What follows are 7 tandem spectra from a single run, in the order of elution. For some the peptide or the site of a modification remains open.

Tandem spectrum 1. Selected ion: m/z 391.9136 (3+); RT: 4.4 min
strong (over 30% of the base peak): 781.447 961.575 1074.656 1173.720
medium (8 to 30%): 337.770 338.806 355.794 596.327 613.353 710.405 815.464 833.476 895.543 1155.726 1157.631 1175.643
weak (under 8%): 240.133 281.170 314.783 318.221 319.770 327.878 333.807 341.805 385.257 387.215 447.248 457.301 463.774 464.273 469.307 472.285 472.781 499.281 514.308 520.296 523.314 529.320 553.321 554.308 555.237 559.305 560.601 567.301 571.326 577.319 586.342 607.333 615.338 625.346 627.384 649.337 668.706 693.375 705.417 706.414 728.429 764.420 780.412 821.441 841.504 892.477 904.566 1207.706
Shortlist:
#1 VLKQKETISK | strong
Precursor mass error: +5.2 ppm
Share of listed intensity explained: 35%
Cleavages seen: 6 of 9
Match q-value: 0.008
Taxon: Homo sapiens
Order not fixed by the main ion series: E6-S9
Identified fragments:
ion	m/z
internal-KQK	385.257
b4	469.307
y8-H2O 2+	472.285
y8-NH3 2+	472.781
b9 2+	514.308
y9-NH3 2+	529.320
y5-H2O	559.305
y5	577.319
y6	705.417
y7-H2O	815.464
y7	833.476
y8	961.575
y9	1074.656
precursor	1173.720

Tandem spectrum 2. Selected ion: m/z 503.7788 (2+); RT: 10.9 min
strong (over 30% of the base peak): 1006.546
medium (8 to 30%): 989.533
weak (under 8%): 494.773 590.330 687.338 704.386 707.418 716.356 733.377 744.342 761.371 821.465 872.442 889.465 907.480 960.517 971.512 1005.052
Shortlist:
#1 GQNGRTFKV | very strong
Precursor mass error: +7.4 ppm
Share of listed intensity explained: 80%
Cleavages seen: 4 of 8
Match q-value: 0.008
Taxon: Homo sapiens
Order not fixed by the main ion series: G1-Q2, G4-F7
Identified fragments:
ion	m/z
precursor-H2O 2+	494.773
y6	707.418
a7	733.377
b7-NH3	744.342
b7	761.371
y7	821.465
b8-NH3	872.442
b8	889.465
precursor	1006.546

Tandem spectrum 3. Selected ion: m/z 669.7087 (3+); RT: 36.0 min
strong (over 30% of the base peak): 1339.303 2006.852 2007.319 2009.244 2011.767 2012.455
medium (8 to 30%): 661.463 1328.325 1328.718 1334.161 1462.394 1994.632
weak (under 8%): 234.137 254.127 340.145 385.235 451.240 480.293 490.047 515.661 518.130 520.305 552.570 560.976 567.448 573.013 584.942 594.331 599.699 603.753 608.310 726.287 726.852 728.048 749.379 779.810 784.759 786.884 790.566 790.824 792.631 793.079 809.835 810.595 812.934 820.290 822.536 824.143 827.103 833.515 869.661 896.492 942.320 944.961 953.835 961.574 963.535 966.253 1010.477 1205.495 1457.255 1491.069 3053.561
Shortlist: unidentified

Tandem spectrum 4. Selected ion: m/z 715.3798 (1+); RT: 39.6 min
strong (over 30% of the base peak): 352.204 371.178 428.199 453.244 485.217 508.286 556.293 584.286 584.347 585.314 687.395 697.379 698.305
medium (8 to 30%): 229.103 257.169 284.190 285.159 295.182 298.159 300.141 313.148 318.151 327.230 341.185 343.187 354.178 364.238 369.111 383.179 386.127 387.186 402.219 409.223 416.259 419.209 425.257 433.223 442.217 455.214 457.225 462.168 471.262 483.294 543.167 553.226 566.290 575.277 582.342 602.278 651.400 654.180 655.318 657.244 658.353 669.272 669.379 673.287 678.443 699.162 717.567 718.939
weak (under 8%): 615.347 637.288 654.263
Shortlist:
#1 MPAAGGVL | strong
Precursor mass error: -1.3 ppm
Share of listed intensity explained: 46%
Cleavages seen: 7 of 7
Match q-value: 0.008
Taxon: Homo sapiens
Order not fixed by the main ion series: none
Identified fragments:
ion	m/z
b2	229.103
internal-AGGV	285.159
b3	300.141
a4	343.187
internal-PAAGG	354.178
b4	371.178
y5	416.259
b5	428.199
internal-PAAGGV	453.244
a6	457.225
b6	485.217
a7	556.293
b7-H2O	566.290
b7	584.286
y7	584.347
precursor-H2O	697.379

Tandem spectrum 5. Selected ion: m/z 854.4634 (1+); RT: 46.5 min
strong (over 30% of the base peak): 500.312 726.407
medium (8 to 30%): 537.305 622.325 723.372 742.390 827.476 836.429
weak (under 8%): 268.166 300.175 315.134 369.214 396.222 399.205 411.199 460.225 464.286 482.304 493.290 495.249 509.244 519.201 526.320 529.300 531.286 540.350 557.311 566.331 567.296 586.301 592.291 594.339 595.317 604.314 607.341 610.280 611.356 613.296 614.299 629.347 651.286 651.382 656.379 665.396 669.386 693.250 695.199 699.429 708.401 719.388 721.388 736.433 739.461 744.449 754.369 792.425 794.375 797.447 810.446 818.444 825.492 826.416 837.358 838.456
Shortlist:
#1 GAPEPGLTL | very strong
Precursor mass error: +1.9 ppm
Share of listed intensity explained: 53%
Cleavages seen: 6 of 8
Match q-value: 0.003
Taxon: Homo sapiens
Order not fixed by the main ion series: P3-E4, P5-G6
Identified fragments:
ion	m/z
internal-PGL	268.166
internal-PGLT	369.214
y5-H2O	482.304
y5	500.312
b6	509.244
internal-PEPGLT	595.317
b7-H2O	604.314
b7	622.325
y7-H2O	708.401
b8	723.372
y7	726.407
y8	797.447

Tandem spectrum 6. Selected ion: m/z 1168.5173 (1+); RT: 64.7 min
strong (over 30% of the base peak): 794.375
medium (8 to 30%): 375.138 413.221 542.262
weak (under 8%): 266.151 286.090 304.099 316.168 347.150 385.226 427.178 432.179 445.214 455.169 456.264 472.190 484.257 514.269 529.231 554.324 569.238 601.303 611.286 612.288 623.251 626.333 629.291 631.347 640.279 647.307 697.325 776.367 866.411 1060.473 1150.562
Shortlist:
#1 (+42.01)-M(+15.99)NAPPAFESF | strong
Precursor mass error: +16.6 ppm
Share of listed intensity explained: 84%
Cleavages seen: 5 of 9
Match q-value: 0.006
Order not fixed by the main ion series: M1-N2, F7-F10
Identified fragments:
ion	m/z
internal-APP	266.151
b2	304.099
internal-PAF	316.168
b3	375.138
internal-PPAF	413.221
internal-PAFE	445.214
b4	472.190
y4	529.231
internal-PPAFE	542.262
b5	569.238
a6	612.288
b6-NH3	623.251
internal-PPAFES	629.291
b6	640.279
y6	697.325
y7-H2O	776.367
y7	794.375

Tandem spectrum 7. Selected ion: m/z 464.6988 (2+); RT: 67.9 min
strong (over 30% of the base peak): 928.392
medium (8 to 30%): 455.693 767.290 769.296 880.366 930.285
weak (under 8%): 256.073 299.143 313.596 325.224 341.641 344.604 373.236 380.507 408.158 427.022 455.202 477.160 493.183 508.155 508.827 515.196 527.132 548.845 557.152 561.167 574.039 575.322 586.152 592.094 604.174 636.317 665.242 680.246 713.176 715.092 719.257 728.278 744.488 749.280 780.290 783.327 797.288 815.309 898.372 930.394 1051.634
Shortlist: no reliable match

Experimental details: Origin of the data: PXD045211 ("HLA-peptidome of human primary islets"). The sample is from Homo sapiens. Sample details: material: pancreatic islets; clinical group: non-diabetic donor; treatment: none (untreated); extract: HLA class I-bound peptides (W6/32 immunoprecipitation). No digest: the peptides were measured without adding a protease. These spectra were measured on timsTOF SCP.